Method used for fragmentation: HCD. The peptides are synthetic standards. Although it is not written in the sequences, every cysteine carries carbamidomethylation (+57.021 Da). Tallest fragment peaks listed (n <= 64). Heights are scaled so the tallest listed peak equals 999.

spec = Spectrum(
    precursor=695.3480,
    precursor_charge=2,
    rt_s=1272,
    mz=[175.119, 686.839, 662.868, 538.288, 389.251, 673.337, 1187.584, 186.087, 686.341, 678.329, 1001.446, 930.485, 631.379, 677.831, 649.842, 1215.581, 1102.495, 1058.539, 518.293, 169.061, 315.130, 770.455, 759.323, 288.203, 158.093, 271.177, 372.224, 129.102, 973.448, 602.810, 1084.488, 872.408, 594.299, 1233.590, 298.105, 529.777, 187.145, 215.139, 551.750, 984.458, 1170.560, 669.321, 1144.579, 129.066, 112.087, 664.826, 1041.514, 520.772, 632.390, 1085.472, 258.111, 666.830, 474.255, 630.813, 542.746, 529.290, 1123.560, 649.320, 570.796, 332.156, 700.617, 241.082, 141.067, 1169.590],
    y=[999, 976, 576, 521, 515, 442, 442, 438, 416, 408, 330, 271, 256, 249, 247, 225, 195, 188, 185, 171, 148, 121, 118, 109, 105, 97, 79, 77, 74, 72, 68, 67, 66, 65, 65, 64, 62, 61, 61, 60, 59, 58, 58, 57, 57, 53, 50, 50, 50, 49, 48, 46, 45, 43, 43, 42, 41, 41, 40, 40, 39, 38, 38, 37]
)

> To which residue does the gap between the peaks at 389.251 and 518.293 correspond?
Gap of 129.042 observed, consistent with residue mass 129.043 for glutamate (E).

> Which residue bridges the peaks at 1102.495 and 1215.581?
With a residue mass of 113.084, leucine or isoleucine (L/I) matches the gap of 113.086.

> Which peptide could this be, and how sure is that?
GQEQCRLETIR [99%]

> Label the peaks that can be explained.
y1+	175.119
y2+	288.203
y3+	389.251
y4+	518.293
y5+	631.379
y7++	474.255
y8++	538.288
y9++	602.810
y10++	666.830
b2+	186.087
b3+	315.130
b6+	759.323
b7+	872.408
b8+	1001.446
b9+	1102.495
b9++	551.750
b10+	1215.581
y2-NH3+	271.177
y3-NH3+	372.224
y6-NH3+	770.455
y7-NH3+	930.485
y8-NH3+	1058.539
y8-NH3++	529.777
y9-NH3+	1187.584
y9-NH3++	594.299
b2-NH3+	169.061
b3-NH3+	298.105
b9-H2O+	1084.488
b9-NH3+	1085.472
b9-H2O++	542.746
a2+	158.093
a8+	973.448
precursor-H2O++	686.341
precursor-NH3++	686.839
int. TI-CO	187.145
int. TI	215.139
int. QE	258.111
R-NH3 immonium	112.087

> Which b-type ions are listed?
b2, b3, b6, b7, b8, b9 and b10.